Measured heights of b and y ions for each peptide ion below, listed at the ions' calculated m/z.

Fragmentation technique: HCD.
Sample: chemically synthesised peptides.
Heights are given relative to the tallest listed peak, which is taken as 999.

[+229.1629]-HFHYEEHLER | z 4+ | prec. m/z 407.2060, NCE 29
175.119 509 y1
184.118 90 b1++
277.656 310 y4++
304.162 649 y2
326.182 370 b3++
367.229 929 b1
371.509 549 y8+++
406.698 90 y6++
407.714 719 b4++
417.246 999 y3
472.235 300 b5++
488.230 450 y7++
514.298 490 b2
536.756 370 b6++
554.305 290 y4
556.760 400 y8++
605.286 110 b7++
651.356 130 b3
683.347 130 y5
812.390 170 y6
975.453 90 y7

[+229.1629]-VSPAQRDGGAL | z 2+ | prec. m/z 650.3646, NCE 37
132.102 60 y1
203.139 60 y2
329.239 470 b1
416.271 350 b2
434.764 150 b6++
492.277 370 b7++
549.299 50 b9++
584.361 260 b4
584.817 170 b10++
588.310 50 y6
712.419 260 b5
716.369 40 y7
787.406 60 y8
884.458 529 y9
971.490 999 y10

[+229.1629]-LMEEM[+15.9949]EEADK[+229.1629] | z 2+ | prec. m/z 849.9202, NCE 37
343.254 609 b1
376.276 999 y1
474.295 330 b2
491.303 180 y2
562.340 250 y3
603.337 390 b3
691.382 160 y4
732.380 340 b4
820.425 140 y5
879.415 20 b5
967.460 10 y6
1008.458 20 b6
1137.500 30 b7
1323.565 20 b9

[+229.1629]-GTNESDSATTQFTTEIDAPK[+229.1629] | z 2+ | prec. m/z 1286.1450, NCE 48
287.192 340 b1
376.276 759 y1
388.239 270 b2
473.328 999 y2
502.282 410 b3
544.366 300 y3
631.325 390 b4
659.393 40 y4
718.357 150 b5
833.384 709 b6
920.416 260 b7
991.453 140 b8
1092.501 60 b9
1193.548 20 b10
1321.607 20 b11

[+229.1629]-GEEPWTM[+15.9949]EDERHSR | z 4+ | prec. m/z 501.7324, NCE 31
175.119 50 y1
262.151 10 y2
278.159 40 y4++
287.192 30 b1
342.680 420 y5++
392.840 40 y9+++
399.210 40 y3
400.194 70 y6++
416.234 330 b2
464.715 100 y7++
487.218 110 y11+++
538.233 240 y8++
545.277 999 b3
555.311 20 y4
588.757 879 y9++
642.330 280 b4
681.796 280 y10++
684.354 20 y5
730.323 100 y11++
828.409 60 b5

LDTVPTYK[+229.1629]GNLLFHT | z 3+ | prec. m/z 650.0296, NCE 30
229.118 140 b2
257.124 140 y2
330.166 240 b3
404.193 50 y3
429.234 20 b4
517.277 20 y4
661.377 70 y9++
711.901 30 y10++
760.427 999 y11++
801.425 40 y7
809.961 40 y12++
860.485 60 y13++
917.999 30 y14++

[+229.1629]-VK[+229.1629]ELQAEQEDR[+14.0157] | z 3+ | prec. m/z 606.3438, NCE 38
189.135 999 y1
304.162 460 y2
329.239 130 b1
343.752 90 b2++
408.273 519 b3++
433.204 40 y3
464.815 290 b4++
528.845 440 b5++
561.263 140 y4
564.363 250 b6++
628.884 380 b7++
690.305 80 y5
692.914 200 b8++
744.896 160 y10++
757.435 150 b9++
761.342 180 y6
814.948 250 b10++
889.401 110 y7
928.623 20 b4
1002.485 70 y8
1131.528 40 y9
1256.761 10 b7
1488.786 20 y10

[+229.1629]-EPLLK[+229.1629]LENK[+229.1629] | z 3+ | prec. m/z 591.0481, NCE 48
359.213 999 b1
376.276 270 y1
456.266 250 b2
490.319 340 y2
520.349 100 b5++
545.355 50 y5++
569.350 330 b3
576.891 30 b6++
601.897 60 y6++
619.361 270 y3
658.439 30 y7++
682.434 170 b4
698.434 30 b8++
706.966 90 y8++
732.445 310 y4
1089.703 20 y5

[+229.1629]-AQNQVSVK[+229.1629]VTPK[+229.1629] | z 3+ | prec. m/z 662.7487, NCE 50
301.207 689 b1
376.276 519 y1
429.266 480 b2
473.328 999 y2
515.855 40 y5++
543.309 779 b3
574.376 140 y3
657.401 80 b8++
671.367 569 b4
673.445 30 y4
770.436 270 b5
857.468 280 b6
956.536 120 b7

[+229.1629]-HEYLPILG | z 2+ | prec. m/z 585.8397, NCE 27
189.123 280 y2
367.229 20 b1
386.713 400 b4++
399.260 240 y4
435.240 999 b5++
491.782 400 b6++
496.272 60 b2
512.344 10 y5
548.324 40 b7++
659.335 140 b3
772.419 809 b4
869.472 10 b5
982.556 300 b6

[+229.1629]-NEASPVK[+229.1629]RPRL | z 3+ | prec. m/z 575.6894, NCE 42
132.102 42 y1
271.182 125 y4++
344.213 541 b1
385.256 708 y3
449.811 83 y5++
473.256 999 b2
541.357 125 y4
544.293 666 b3
547.872 166 y7++
592.856 416 b7++
626.906 500 y9++
631.325 749 b4
670.906 250 b8++
691.427 208 y10++
827.446 125 b6
1094.736 83 y7

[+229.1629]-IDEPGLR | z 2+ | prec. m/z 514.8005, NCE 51
175.119 839 y1
288.203 50 y2
343.254 220 b1
345.224 40 y3
442.277 829 y4
458.281 999 b2
571.320 150 y5
587.324 380 b3
684.377 80 b4
686.347 20 y6
741.398 80 b5

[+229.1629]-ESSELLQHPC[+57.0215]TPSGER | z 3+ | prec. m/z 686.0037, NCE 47
175.119 290 y1
181.095 40 y3++
359.213 170 b1
361.183 30 y3
446.245 110 b2
448.215 30 y4
533.277 190 b3
545.268 190 y5
646.315 80 y6
662.319 999 b4
775.404 500 b5
806.346 90 y7
888.488 130 b6
903.399 230 y8
1016.546 40 b7
1040.458 20 y9

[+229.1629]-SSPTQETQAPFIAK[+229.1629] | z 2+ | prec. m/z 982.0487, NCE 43
317.202 969 b1
376.276 749 y1
404.234 999 b2
447.313 909 y2
501.287 30 b3
560.397 290 y3
602.335 300 b4
707.465 70 y4
730.393 320 b5
804.518 509 y5
859.436 310 b6
875.555 120 y6
960.484 170 b7
1003.614 20 y7
1088.542 190 b8
1104.661 30 y8
1159.579 80 b9
1256.632 10 b10